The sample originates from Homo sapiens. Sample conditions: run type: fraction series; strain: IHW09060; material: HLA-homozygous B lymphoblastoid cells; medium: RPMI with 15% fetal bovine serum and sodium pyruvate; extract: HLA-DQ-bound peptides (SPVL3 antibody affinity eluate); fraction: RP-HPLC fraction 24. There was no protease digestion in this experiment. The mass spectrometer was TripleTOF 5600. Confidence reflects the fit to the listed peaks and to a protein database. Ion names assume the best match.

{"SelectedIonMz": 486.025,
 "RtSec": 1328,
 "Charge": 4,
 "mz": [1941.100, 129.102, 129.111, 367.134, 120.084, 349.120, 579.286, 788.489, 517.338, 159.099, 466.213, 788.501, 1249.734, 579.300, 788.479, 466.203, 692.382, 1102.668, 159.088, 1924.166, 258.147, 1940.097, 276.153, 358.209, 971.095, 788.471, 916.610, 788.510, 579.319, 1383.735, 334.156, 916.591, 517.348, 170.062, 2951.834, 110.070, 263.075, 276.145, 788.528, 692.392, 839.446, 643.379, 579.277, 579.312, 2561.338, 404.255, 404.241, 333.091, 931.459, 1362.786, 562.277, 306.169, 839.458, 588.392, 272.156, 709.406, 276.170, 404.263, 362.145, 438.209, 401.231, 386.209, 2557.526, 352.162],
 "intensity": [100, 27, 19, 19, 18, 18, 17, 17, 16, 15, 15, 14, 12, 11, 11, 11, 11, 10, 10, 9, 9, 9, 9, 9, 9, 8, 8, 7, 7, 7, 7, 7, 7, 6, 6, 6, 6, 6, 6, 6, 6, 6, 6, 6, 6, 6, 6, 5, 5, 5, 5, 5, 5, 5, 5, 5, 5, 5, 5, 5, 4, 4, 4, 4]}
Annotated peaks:
- parent, 1941.100
- y1-H2O, 129.102
- b3, 367.134
- b3-H2O, 349.120
- b5, 579.286
- y7, 788.489
- y4, 517.338
- y10, 1249.734
- b4, 466.203
- b6, 692.382
- y9, 1102.668
- y2-H2O, 258.147
- y2, 276.153
- y8, 916.591
- Imm-H, 110.070
- b7, 839.446
- y3, 404.255
- y11, 1362.786
- b5-NH3, 562.277
- y5, 588.392
- a4, 438.209
- internal-DHV, 352.162
Suggested sequence: NDHVLLFWKSLALKEK (0.99)
PTMs: none
Intensity explained: 50%
Bond coverage: 11 of 15
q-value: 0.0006
Measured neutral mass: 1940.071 Da